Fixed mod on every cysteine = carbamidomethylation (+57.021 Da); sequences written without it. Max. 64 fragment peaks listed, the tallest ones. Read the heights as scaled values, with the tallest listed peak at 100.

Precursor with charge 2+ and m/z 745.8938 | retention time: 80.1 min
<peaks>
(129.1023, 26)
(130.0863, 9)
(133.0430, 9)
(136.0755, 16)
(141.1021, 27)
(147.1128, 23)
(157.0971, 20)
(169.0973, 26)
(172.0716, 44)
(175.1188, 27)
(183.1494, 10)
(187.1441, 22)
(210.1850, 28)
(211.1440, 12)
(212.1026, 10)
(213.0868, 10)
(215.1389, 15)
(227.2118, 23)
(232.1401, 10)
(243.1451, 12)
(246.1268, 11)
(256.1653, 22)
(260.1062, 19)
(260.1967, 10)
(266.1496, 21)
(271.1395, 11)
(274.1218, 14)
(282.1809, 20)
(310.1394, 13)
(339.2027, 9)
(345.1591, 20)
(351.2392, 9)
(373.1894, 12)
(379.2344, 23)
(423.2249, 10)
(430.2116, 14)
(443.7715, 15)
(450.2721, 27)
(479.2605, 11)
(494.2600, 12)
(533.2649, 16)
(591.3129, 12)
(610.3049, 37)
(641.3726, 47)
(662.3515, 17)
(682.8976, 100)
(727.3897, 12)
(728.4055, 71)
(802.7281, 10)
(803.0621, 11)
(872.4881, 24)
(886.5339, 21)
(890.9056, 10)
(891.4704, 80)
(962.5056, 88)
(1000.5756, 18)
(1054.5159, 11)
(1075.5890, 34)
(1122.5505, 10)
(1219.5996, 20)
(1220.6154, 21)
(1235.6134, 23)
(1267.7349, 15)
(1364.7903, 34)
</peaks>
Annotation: 129.10 a2, 133.04 imm(C(cam)), 136.08 imm(Y), 157.10 b2, 175.12 y1, 232.14 y2, 256.17 b3, 282.18 int. PLA, 345.16 int. CLA, 373.19 int. VCL, 641.37 y6, 728.41 y7, 891.47 y8, 962.51 y9, 1075.59 y10, 1235.61 y11
Assignment: GVVCLAYSPLAQGR
How sure: 0.99
Mods: only the fixed ones; Precursor error: +1.3 ppm; Share of listed intensity explained: 37%; Bonds covered: 9 of 13; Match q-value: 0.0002; Protein match: Aldo-keto reductase family (A0A0F7SR71); Organism: Phaffia rhodozyma; Stretches of unproven order: G1-V2, P9-Q12

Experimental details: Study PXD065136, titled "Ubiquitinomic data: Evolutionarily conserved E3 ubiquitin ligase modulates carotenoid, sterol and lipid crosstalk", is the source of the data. Species: Phaffia rhodozyma. Sample details: strain: CBS 6938; genotype: wild type; material: cells; time: 12 h culture; extract: K-ε-GG ubiquitin remnant peptide enrichment. The digestion used trypsin. How were the spectra acquired? On Q Exactive HF-X, using HCD.